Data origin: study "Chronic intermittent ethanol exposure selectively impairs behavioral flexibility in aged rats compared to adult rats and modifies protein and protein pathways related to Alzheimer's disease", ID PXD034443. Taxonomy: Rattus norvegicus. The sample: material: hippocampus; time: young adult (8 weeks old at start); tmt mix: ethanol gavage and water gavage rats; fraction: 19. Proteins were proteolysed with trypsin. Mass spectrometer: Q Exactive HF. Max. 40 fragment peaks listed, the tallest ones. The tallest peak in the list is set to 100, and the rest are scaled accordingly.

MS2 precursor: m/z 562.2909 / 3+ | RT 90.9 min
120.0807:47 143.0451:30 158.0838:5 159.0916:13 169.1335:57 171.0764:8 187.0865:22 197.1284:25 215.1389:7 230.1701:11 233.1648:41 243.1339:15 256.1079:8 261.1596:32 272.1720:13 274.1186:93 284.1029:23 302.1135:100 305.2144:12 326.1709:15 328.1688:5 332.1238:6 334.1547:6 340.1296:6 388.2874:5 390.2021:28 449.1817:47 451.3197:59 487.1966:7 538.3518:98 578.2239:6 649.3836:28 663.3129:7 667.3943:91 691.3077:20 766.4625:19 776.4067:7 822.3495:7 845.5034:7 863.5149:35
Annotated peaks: {"imm F": 120.0807, "imm W": 159.0916, "internal-PV-28": 169.1335, "internal-PV": 197.1284, "internal-IE-28": 215.1389, "internal-FI-28": 233.1648, "internal-IE": 243.1339, "internal-FI": 261.1596, "a2": 274.1186, "b2-18": 284.1029, "b2": 302.1135, "whole tag": 305.2144, "internal-PVE": 326.1709, "internal-MPV": 328.1688, "internal-WF": 334.1547, "internal-FIE": 390.2021, "b3": 449.1817, "y1": 451.3197, "y2": 538.3518, "y3-18": 649.3836, "a5": 663.3129, "y3": 667.3943, "b5": 691.3077, "y4": 766.4625, "y10-18^2": 776.4067, "b6": 822.3495, "y5-18": 845.5034, "y5": 863.5149}
Best match: DWFIEMPVESK(tmtpro), high
Modifications: a TMTpro tag on K11
Calculated mass: 1683.8503 Da
Precursor mass error: +0.3 ppm
Cleavages seen: 8 of 10
Organism: Rattus norvegicus
Measured neutral mass: 1683.851 Da
Residues whose order the peaks leave open: D1-W2, I4-E5